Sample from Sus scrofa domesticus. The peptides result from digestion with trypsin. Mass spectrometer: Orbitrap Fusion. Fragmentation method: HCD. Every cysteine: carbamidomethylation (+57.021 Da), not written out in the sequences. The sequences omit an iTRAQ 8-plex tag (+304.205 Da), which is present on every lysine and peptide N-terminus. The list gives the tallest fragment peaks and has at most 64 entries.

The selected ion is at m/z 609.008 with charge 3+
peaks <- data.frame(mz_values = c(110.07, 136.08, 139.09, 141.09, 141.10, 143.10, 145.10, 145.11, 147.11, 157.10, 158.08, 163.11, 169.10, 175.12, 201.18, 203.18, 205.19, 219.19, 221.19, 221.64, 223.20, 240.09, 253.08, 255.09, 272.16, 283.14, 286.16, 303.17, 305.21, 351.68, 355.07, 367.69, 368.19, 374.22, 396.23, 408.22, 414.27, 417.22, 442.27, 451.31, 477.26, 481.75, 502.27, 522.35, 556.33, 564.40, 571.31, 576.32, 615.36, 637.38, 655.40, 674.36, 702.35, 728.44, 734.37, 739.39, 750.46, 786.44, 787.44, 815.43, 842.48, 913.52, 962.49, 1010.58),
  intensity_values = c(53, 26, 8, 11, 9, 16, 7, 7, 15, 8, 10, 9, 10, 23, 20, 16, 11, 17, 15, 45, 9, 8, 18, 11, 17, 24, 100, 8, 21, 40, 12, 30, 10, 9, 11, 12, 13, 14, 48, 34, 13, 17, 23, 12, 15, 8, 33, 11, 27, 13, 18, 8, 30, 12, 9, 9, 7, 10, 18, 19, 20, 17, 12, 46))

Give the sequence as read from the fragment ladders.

Precursor record: m/z 609.008 | charge 3+ | neutral mass 1824.002 Da.

In the y series, reading runs from the C-terminus and begins at water plus a proton (19.018):
y1 175.12: +156.10 = R
y3 374.22: +199.10 = a gap that fits A + Q (order open)
y4 502.27: +128.05 = Q
y5 615.36: +113.09 = L/I
y6 728.44: +113.08 = L/I
y7 842.48: +114.04 = N
y8 913.52: +71.04 = A
y9 1010.58: +97.06 = P
Gap from the last y ion to MH+: 814.43 = a gap, left open

b series, N-terminal end first, starting from the mass of a proton (1.007):
b1 442.27: +441.26 = H with the terminal +304.21
b2 571.31: +129.04 = E
b3 702.35: +131.04 = M
b4 815.43: +113.08 = L/I

So far the sequence reads HEMLPANLLQ<199.10>R, with masses in place of the unread parts. L stands for leucine or isoleucine, which have the same mass.

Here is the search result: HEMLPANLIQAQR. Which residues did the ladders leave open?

199.10: AQ, 199.096 by calculation
Calculated mass 1823.998 Da; observed 1824.002 Da.

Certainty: 99%
Assigned peaks: y1 175.12, y3 374.22, y4 502.27, y5 615.36, y6 728.44, y7 842.48, y8 913.52, y9 1010.58, b1 442.27, b1++ 221.64, b2 571.31, b2++ 286.16, b3 702.35, b3++ 351.68, b4 815.43, b4++ 408.22, a1 414.27, a3 674.36, a4 787.44, int PA-CO 141.10, int PA 169.10, int PAN 283.14, int LPAN 396.23, immonium H 110.07